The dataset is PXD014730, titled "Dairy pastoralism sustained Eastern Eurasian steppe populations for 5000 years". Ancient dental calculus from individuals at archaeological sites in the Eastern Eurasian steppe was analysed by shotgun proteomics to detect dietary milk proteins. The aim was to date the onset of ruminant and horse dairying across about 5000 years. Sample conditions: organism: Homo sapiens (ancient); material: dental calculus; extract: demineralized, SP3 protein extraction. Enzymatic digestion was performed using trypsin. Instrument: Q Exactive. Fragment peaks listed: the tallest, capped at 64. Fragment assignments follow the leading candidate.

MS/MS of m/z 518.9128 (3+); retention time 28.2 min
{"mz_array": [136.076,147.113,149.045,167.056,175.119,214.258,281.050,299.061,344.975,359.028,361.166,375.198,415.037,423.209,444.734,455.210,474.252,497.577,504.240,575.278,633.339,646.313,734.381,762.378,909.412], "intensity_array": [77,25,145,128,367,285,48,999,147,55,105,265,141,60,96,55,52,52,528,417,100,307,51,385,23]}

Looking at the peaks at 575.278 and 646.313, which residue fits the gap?
The peaks are 71.035 apart, matching alanine (A) with residue mass 71.037.

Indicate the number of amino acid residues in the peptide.
13 residues in total.

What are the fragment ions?
175.119: y1 +R, 375.198: y3 +AE, 504.240: y4 +E, 575.278: y5 +A, 646.313: y6 +A, 633.339: b5, 762.378: b6 +E, 909.412: b7 +M(+15.99), 455.210: b7++, 734.381: a6, 497.577: p-CH4SO+++, 136.076: imm. Y

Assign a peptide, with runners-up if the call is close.
LARYEEM(+15.99)AAEAER (99%)

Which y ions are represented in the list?
y1, y3, y4, y5 and y6.

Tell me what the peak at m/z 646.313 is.
The signal at m/z 646.313 corresponds to y6, namely the last 6 residues (AAEAER), charge 1+.

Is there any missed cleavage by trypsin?
Yes, 1: after R3.